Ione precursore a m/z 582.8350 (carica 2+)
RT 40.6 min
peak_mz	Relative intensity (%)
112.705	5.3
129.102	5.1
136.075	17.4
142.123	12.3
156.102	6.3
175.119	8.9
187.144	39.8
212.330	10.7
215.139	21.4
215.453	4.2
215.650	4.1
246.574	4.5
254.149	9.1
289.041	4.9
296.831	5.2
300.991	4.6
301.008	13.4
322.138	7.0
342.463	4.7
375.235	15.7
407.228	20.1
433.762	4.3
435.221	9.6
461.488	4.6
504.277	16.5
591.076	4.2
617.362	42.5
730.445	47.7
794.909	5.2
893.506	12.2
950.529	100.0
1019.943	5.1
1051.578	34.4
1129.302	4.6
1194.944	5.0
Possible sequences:
  ITGYIIEK[Lactyl]R - high, 90%
Mods: lactylation on K8 | Calculated monoisotopic mass: 1163.6550 Da | Matched intensity: 77% | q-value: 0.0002 | Residues whose order the peaks leave open: none
Marked peaks:
imm(Y)	136.08
y1	175.12
a2	187.14
b2	215.14
b3-H2O	254.15
internal TGY	322.14
y2	375.24
a4	407.23
b4	435.22
y3	504.28
y4	617.36
y5	730.45
y6	893.51
y7	950.53
y8	1051.58

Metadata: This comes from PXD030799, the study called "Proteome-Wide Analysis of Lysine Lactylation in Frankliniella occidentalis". The sample is from Frankliniella sp. BIOUG14947-G11. Survey of lysine lactylation across the proteome of the western flower thrips, a vector of plant viruses. Whole thrips proteins were digested and lactylated peptides were enriched with an anti-lactyllysine antibody; there are no experimental groups. The sample: material: whole insect; extract: anti-lactyllysine immunoaffinity enrichment. Proteins were digested with trypsin. The fragmentation method was HCD, and the measurements were made on Q Exactive HF.